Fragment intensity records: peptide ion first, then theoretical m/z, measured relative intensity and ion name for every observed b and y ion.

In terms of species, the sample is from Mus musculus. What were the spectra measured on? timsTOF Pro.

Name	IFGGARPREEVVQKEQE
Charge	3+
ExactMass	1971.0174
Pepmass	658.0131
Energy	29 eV
m/e,Rel. Int.,Ion
318.181,47.3,b3
405.162,16.5,y3
428.251,30.9,b8 2+
492.772,28.8,b9 2+
533.257,33.3,y4
557.294,64.6,b10 2+
602.341,17.3,b6
606.828,32.1,b11 2+
656.362,74.1,b12 2+
661.315,24.7,y5
685.849,19.3,y11 2+
720.391,55.1,b13 2+
760.384,17.3,y6
784.439,95.1,b14 2+
827.929,16.5,y14 2+
848.960,100.0,b15 2+
856.440,81.1,y15 2+
859.452,28.0,y7
912.989,11.1,b16 2+
929.974,32.5,y16 2+
988.495,23.0,y8
END

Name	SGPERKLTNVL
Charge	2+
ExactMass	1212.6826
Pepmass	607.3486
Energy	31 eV
m/e,Rel. Int.,Ion
371.156,60.6,b4
446.261,57.7,y4
527.257,63.5,b5
559.345,57.7,y5
655.352,21.2,b6
687.440,24.0,y6
768.436,100.0,b7
869.484,53.9,b8
972.584,45.2,y8
983.527,25.0,b9
END

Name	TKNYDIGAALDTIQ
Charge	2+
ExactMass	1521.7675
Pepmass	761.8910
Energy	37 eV
m/e,Rel. Int.,Ion
344.193,29.6,b3
361.208,25.0,y3
476.235,26.3,y4
507.256,36.2,b4
589.319,46.7,y5
622.283,39.5,b5
660.356,46.7,y6
731.393,42.1,y7
735.367,6.6,b6
788.415,35.5,y8
792.389,34.2,b7
863.426,40.8,b8
901.499,20.4,y9
934.463,100.0,b9
1016.526,42.1,y10
1047.547,13.2,b10
END

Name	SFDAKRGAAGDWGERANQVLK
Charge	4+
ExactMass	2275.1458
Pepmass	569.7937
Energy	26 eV
m/e,Rel. Int.,Ion
350.135,27.8,b3
421.172,53.4,b4
487.324,8.3,y4
507.788,54.2,y9 2+
538.760,99.3,b11 2+
600.828,100.0,y10 2+
660.310,53.4,b13 2+
672.404,42.8,y6
722.371,60.9,y13 2+
757.889,42.8,y14 2+
786.400,73.7,y15 2+
895.422,88.7,b17 2+
959.451,51.9,b18 2+
1008.985,31.6,b19 2+
1076.512,15.0,b11
END

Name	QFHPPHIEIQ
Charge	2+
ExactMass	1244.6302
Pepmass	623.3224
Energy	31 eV
m/e,Rel. Int.,Ion
389.203,68.1,y3
413.193,100.0,b3
639.346,87.5,y5
736.399,29.2,y6
744.358,76.4,b6
833.452,77.8,y7
857.442,58.3,b7
970.510,80.6,y8
986.484,76.4,b8
1099.568,12.5,b9
END

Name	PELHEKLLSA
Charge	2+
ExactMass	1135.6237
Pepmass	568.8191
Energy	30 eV
m/e,Rel. Int.,Ion
340.187,57.5,b3
477.246,69.2,b4
531.350,42.5,y5
606.288,75.8,b5
660.393,100.0,y6
734.383,41.7,b6
797.452,71.7,y7
847.467,36.7,b7
910.536,72.5,y8
960.551,22.5,b8
1039.578,45.0,y9
END

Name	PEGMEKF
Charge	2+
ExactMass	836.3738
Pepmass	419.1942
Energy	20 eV
m/e,Rel. Int.,Ion
415.165,100.0,b4
423.224,49.1,y3
544.207,75.9,b5
554.264,41.7,y4
611.286,100.0,y5
672.302,51.9,b6
740.328,86.1,y6
END

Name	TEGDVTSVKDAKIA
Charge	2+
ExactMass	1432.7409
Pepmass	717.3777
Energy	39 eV
m/e,Rel. Int.,Ion
331.234,29.0,y3
403.146,71.0,b4
502.214,43.0,b5
517.298,43.0,y5
603.262,29.0,b6
645.393,100.0,y6
690.294,61.4,b7
744.461,79.0,y7
789.362,41.2,b8
831.493,41.2,y8
932.541,85.1,y9
1031.609,49.1,y10
1032.484,55.3,b10
1103.521,60.5,b11
END

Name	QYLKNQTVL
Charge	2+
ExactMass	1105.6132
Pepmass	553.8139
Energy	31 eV
m/e,Rel. Int.,Ion
332.218,20.7,y3
405.213,37.1,b3
533.308,16.4,b4
574.320,25.7,y5
647.351,35.7,b5
702.414,89.3,y6
775.410,55.7,b6
815.499,35.7,y7
876.457,95.0,b7
975.526,41.4,b8
978.562,100.0,y8
END

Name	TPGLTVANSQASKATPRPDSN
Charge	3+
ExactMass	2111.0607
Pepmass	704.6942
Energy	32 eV
m/e,Rel. Int.,Ion
369.213,52.7,b4
470.261,74.6,b5
493.257,49.1,y9 2+
569.329,100.0,b6
640.366,35.4,b7
685.326,52.7,y6
736.858,68.2,y14 2+
754.409,67.3,b8
821.911,61.8,y16 2+
840.955,34.5,b17 2+
857.411,29.1,y8
872.435,55.5,y17 2+
928.977,27.3,y18 2+
957.487,37.3,y19 2+
969.500,24.5,b10
END

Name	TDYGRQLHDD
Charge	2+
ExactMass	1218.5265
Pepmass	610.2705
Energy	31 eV
m/e,Rel. Int.,Ion
380.145,26.0,b3
386.131,59.9,y3
499.215,36.5,y4
593.268,26.6,b5
627.273,18.9,y5
721.326,59.0,b6
783.374,22.8,y6
834.410,100.0,b7
840.396,42.6,y7
971.469,16.3,b8
1003.459,24.7,y8
1086.496,16.3,b9
END

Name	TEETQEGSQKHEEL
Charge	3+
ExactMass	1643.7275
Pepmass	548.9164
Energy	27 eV
m/e,Rel. Int.,Ion
360.140,22.2,b3
392.203,28.0,y6 2+
435.719,26.0,y7 2+
461.188,26.8,b4
464.230,31.4,y8 2+
527.246,24.3,y4
528.751,68.6,y9 2+
589.246,11.7,b5
592.781,24.7,y10 2+
628.281,19.7,b11 2+
643.305,61.5,y11 2+
655.341,21.3,y5
692.802,32.2,b12 2+
707.826,100.0,y12 2+
757.324,28.0,b13 2+
772.347,56.1,y13 2+
775.310,28.9,b7
783.400,28.4,y6
862.342,5.4,b8
870.432,20.9,y7
927.453,25.1,y8
1056.496,3.8,y9
END